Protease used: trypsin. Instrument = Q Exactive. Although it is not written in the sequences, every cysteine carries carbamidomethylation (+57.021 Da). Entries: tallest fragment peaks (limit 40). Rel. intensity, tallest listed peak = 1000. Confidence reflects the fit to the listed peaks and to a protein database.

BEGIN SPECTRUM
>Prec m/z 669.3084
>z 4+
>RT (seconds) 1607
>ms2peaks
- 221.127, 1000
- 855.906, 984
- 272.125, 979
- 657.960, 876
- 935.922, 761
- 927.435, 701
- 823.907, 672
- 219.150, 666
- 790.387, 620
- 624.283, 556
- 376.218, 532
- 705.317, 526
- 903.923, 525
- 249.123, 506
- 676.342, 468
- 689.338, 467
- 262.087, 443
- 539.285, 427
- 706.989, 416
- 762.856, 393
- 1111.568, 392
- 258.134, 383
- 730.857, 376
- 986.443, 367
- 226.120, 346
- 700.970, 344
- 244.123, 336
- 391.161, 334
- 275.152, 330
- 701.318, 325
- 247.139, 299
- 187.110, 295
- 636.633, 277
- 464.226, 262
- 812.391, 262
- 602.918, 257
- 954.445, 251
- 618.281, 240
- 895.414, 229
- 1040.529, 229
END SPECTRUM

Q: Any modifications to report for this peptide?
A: Yes. On the peptide: oxidation on M11.

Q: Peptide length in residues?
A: Its length is 22 residues.

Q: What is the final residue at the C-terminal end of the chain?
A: K = lysine.

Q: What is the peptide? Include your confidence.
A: QRGDVFTCSVM[Oxidation]HEALHNHYTQK (almost certain, 99%)

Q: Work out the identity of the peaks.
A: 187.110 -> internal SV, 221.127 -> internal FT-CO, 226.120 -> y5^3, 249.123 -> internal FT, 262.087 -> internal TC, 272.125 -> internal GDV, 376.218 -> y3, 464.226 -> y7^2, 539.285 -> y4, 624.283 -> y15^3, 657.960 -> y16^3, 676.342 -> y5, 689.338 -> y11^2, 706.989 -> y17^3, 730.857 -> y12-CH4SO^2, 762.856 -> y12^2, 790.387 -> y6, 812.391 -> y13^2, 823.907 -> y14-CH4SO^2, 855.906 -> y14^2, 903.923 -> y15-CH4SO^2, 935.922 -> y15^2, 954.445 -> y16-CH4SO^2, 986.443 -> y16^2, 1040.529 -> y8, 1111.568 -> y9

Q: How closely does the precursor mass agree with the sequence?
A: That is an error of -4.9 ppm, since the calculated m/z is 669.3117.